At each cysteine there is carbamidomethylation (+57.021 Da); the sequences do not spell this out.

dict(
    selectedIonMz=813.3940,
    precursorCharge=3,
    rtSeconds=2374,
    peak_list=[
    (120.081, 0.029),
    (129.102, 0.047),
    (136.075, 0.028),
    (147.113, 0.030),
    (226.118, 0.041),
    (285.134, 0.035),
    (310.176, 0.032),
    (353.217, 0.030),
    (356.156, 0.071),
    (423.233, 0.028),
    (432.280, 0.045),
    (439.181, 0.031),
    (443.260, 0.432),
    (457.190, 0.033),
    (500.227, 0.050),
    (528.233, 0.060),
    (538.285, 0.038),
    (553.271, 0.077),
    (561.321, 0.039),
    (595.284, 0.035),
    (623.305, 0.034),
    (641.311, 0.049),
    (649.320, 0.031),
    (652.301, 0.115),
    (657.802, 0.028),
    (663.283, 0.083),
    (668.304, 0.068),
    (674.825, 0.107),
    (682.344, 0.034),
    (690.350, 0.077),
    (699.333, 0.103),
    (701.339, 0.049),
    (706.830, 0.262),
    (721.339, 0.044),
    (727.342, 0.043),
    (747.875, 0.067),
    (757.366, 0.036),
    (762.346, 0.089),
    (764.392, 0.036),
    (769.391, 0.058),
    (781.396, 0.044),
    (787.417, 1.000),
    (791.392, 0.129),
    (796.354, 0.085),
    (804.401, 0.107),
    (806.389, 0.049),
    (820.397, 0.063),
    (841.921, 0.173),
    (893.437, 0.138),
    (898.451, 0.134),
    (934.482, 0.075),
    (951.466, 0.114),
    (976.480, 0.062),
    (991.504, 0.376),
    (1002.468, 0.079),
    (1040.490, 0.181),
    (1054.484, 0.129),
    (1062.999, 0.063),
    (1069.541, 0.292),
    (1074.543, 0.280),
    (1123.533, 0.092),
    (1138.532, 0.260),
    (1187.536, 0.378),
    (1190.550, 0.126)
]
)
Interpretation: GASGQGLQNLNLM(ox)M(ox)GFPEETALK
Confidence in the match: 0.90
Chemical formula: C103H168N28O36S2; Calculated monoisotopic mass: 2437.1617 Da; Matched intensity: 36%; Backbone bonds with an ion: 8 of 22; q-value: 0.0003; Observed mass: 2437.160 Da
Explained peaks:
y7: 787.42
y9: 991.50
y10-CH4SO: 1074.54
y10: 1138.53
b8: 699.33
b9-NH3: 796.35
b7-H2O: 553.27
y8: 934.48
int PEETAL: 641.31
y1-H2O: 129.10
y4: 432.28
y5: 561.32
int PEET: 457.19
y1: 147.11
F immonium: 120.08

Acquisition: Source species: Polytomella sp. SAG 198.80. Recorded for this sample: strain: SAG 198.80; material: cells; medium: HBP medium with butyrate (1 gC/L); time: exponential growth phase. The protein sample was treated with trypsin for digestion. The experiment used Q Exactive HF as its mass spectrometer.